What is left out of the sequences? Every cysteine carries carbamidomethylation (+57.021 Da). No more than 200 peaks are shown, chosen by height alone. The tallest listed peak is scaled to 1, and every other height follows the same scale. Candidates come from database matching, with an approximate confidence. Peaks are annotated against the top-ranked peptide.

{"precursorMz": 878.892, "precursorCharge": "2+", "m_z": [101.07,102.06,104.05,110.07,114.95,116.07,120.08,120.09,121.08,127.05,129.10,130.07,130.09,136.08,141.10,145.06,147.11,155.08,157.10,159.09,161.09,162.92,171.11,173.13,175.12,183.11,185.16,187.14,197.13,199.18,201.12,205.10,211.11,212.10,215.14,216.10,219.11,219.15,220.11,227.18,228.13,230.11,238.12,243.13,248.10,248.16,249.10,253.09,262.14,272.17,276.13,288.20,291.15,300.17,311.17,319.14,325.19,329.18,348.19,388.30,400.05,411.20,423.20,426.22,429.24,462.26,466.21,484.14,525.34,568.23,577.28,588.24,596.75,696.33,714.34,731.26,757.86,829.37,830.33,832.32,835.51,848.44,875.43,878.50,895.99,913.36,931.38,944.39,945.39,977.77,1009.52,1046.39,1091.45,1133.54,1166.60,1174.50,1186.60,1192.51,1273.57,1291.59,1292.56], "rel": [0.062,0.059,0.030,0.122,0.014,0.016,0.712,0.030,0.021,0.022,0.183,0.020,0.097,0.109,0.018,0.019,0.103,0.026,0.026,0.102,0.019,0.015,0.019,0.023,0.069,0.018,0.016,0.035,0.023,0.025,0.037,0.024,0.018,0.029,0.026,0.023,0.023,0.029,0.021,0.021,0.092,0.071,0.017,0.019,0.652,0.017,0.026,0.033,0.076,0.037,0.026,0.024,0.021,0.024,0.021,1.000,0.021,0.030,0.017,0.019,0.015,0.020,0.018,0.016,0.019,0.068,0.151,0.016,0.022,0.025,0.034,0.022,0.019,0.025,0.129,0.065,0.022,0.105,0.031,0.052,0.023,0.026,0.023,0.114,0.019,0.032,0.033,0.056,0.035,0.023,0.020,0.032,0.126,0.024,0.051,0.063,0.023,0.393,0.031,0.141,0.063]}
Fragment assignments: 319.14 -> b3 | 120.08 -> imm. F | 248.10 -> b2 | 1192.51 -> y10 | 129.10 -> y1-H2O | 466.21 -> b4 | 1291.59 -> y11 | 714.34 -> y6 | 1091.45 -> y9 | 110.07 -> imm. H | 829.37 -> y7 | 147.11 -> y1 | 130.09 -> y1-NH3 | 262.14 -> y2 | 462.26 -> y4 | 1174.50 -> y10-H2O | 944.39 -> y8 | 201.12 -> int VT | 577.28 -> y5 | 253.09 -> int DH | 1273.57 -> y11-H2O | 249.10 -> b2 M+1 | 696.33 -> y6-H2O | 219.11 -> int FA | 173.13 -> int VT-CO | 588.24 -> y10-NH3 2+ | 291.15 -> a3 | 220.11 -> a2 | 121.08 -> imm. F M+1 | 596.75 -> y10 2+ | 183.11 -> int VT-H2O | 348.19 -> int FVT
Peptide matches: {"[Carbamyl]-GFAFVTFDDHDTVDK": 0.90}
Formula: C79H109N19O27
Calculated monoisotopic mass: 1755.7740 Da
Bonds covered: 12 of 14
From protein: Heterogeneous nuclear ribonucleoprotein A3 (HNRNPA3, P51991)
Taxon: Homo sapiens
Neutral mass: 1755.769 Da

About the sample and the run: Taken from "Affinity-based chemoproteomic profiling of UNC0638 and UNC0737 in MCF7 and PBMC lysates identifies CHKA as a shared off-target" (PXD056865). Biological source: Homo sapiens. Conditions of this sample: strain: MCF7; material: whole cell lysate; extract: affinity pull-down on immobilised UNC0965 (biotinylated UNC0638). The digest was prepared with trypsin. Instrument of acquisition: Q Exactive. Note that fragments of known charge are reported as if singly charged.